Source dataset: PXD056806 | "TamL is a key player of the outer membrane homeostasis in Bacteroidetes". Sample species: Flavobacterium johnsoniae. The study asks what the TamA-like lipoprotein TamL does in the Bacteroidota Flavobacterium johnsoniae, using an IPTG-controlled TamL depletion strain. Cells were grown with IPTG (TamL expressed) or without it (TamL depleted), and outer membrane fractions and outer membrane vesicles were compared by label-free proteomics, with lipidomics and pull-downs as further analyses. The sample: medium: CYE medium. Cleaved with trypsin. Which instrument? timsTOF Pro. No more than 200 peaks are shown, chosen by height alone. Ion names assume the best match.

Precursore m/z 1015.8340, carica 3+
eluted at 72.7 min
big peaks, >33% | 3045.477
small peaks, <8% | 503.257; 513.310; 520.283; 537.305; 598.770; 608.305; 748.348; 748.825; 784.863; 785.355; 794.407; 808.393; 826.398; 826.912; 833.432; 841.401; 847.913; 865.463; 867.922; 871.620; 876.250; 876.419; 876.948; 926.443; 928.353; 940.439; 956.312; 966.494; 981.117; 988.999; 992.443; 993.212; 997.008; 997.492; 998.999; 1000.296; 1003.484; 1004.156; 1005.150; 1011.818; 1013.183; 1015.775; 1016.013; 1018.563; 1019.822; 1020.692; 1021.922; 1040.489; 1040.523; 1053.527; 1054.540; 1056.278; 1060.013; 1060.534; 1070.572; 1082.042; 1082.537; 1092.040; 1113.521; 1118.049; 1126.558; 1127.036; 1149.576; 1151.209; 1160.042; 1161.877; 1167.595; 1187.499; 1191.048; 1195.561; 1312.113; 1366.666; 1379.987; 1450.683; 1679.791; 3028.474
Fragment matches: 520.283 is y4-17 | 537.305 is y4 | 748.348 is b13^2 | 794.407 is y6 | 940.439 is b17^2 | 966.494 is y8 | 1040.489 is b19^2 | 1053.527 is y9 | 1082.042 is b20-18^2 | 1082.537 is b20-18^2 iso1 | 1118.049 is b21-17^2 | 1126.558 is b21^2 | 1149.576 is y10-17 | 1160.042 is y20^2 | 1191.048 is b22^2 | 1312.113 is b24^2 | 1366.666 is y12 | 1679.791 is b15 | 3045.477 is precursor
ID: EGLVLTNHHC[+57.0215]GYNAIAELSTAEQNYLK (confidence 60%)